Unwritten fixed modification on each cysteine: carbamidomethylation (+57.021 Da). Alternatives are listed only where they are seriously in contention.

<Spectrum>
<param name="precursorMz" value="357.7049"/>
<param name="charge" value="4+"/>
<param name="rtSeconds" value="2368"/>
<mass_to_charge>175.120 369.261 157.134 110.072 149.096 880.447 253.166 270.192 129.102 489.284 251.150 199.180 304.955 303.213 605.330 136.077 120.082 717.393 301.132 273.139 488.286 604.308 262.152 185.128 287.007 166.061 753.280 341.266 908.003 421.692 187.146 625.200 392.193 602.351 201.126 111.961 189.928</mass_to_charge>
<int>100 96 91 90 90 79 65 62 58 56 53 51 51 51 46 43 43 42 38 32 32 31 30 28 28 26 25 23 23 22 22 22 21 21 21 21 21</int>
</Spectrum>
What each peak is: 175.120 [y1], 303.213 [y2], 489.284 [y4], 604.308 [y5], 717.393 [y6], 880.447 [y7], 185.128 [b2], 157.134 [a2], 110.072 [imm H], 136.077 [imm Y]
Best match: IALLHYLDGEKR
Match confidence: 99%
Molecular formula: C65H106N18O18 | Calculated mass: 1426.7932 Da | Intensity explained: 37% | Backbone bonds with an ion: 7 of 11 | From protein: Large ribosomal subunit protein uL2 (rplB, P9WHA5) | Neutral mass: 1426.790 Da

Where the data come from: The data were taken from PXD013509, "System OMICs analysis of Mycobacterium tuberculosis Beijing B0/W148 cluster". The sample was taken from Mycobacterium tuberculosis. Sample conditions: material: cells; medium: Middlebrook 7H9 with OADC; extract: whole-cell lysate, in-gel trypsin digest. Proteins were proteolysed with trypsin. Instrument of acquisition: Q Exactive.